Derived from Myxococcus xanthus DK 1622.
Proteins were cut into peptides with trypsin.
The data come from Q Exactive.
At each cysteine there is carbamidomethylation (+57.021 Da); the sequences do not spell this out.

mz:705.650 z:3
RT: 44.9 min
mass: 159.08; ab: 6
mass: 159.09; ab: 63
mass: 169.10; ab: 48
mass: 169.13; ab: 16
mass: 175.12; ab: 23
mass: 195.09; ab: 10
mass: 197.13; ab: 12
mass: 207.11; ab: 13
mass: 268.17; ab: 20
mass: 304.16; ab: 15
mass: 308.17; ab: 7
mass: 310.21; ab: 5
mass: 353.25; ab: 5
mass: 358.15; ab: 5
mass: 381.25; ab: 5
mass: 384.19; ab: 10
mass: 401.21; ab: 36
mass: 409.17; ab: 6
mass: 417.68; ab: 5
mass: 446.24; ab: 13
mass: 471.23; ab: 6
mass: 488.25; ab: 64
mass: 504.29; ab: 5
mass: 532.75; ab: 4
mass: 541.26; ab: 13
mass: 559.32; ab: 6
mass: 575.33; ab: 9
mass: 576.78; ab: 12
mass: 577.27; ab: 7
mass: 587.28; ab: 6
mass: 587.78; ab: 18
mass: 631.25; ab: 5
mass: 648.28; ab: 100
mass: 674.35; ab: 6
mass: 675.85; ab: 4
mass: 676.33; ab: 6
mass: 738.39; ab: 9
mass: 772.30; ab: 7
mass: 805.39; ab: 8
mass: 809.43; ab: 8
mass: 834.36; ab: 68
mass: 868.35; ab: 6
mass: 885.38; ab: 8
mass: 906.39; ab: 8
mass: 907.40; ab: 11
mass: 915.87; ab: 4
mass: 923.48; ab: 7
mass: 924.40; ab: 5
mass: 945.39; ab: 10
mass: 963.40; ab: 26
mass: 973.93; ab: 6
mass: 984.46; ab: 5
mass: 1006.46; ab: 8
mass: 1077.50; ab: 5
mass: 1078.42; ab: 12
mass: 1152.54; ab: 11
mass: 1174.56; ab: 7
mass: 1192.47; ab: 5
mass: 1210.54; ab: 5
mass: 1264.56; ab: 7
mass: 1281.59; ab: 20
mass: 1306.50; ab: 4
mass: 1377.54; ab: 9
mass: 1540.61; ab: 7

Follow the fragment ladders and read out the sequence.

The precursor ion (m/z 705.650, charge 3+) has a neutral mass of 2113.928 Da.

Start at 19.018 (water plus a proton) and follow the y series from the C-terminus:
y1 175.12: +156.10 = R
y2 304.16: +129.04 = E
y3 401.21: +97.05 = P
y4 488.25: +87.04 = S
y5 648.28: +160.03 = C(+57.02)
y6 834.36: +186.08 = W
y7 963.40: +129.04 = E
y8 1078.42: +115.02 = D
y9 1192.47: +114.05 = N
y10 1306.50: +114.03 = N
y11 1377.54: +71.04 = A
y12 1540.61: +163.07 = Y
Last y -> MH+ (whole peptide): 574.33 = a gap (residues unknown)

Start at 1.007 (a proton) and follow the b series from the N-terminus:
b2 169.10: +168.09 = a gap that fits A + P (order open)
b3 268.17: +99.07 = V
b4 381.25: +113.08 = L/I
b6 575.33: +194.08 = a gap that fits G + H (order open)
b7 738.39: +163.06 = Y
b8 809.43: +71.04 = A
b9 923.48: +114.05 = N
b11 1152.54: +229.06 = a gap that fits D + N (order open)
b12 1281.59: +129.05 = E

Reading, N- to C-terminus: [168.09 Da]VL[194.08 Da]YANNDEWCSPER (unresolved stretches are given as masses). Leu and Ile weigh the same, so both are written L.

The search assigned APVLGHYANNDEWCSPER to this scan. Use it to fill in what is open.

168.09 Da is AP, whose residues add up to 168.090.
194.08 Da is GH, whose residues add up to 194.080.
Peptide mass: 2113.928 Da (calculated).

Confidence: 99%
Labelled peaks:
| m/z | ion |
|---|---|
| 175.12 | y1+ |
| 304.16 | y2+ |
| 401.21 | y3+ |
| 488.25 | y4+ |
| 648.28 | y5+ |
| 834.36 | y6+ |
| 417.68 | y6++ |
| 963.40 | y7+ |
| 1078.42 | y8+ |
| 1192.47 | y9+ |
| 1306.50 | y10+ |
| 1377.54 | y11+ |
| 1540.61 | y12+ |
| 973.93 | y16++ |
| 169.10 | b2+ |
| 268.17 | b3+ |
| 381.25 | b4+ |
| 575.33 | b6+ |
| 738.39 | b7+ |
| 809.43 | b8+ |
| 923.48 | b9+ |
| 1152.54 | b11+ |
| 576.78 | b11++ |
| 1281.59 | b12+ |
| 906.39 | b16++ |
| 384.19 | y3-NH3+ |
| 631.25 | y5-NH3+ |
| 409.17 | y6-NH3++ |
| 945.39 | y7-H2O+ |
| 915.87 | y15-NH3++ |
| 1264.56 | b12-NH3+ |
| 353.25 | a4+ |
| 169.13 | internal PV-CO |
| 195.09 | internal GH |
| 197.13 | internal PV |
| 308.17 | internal LGH |
| 310.21 | internal PVL |
| 358.15 | internal GHY |
| 504.29 | internal PVLGH |
| 159.09 | immonium W |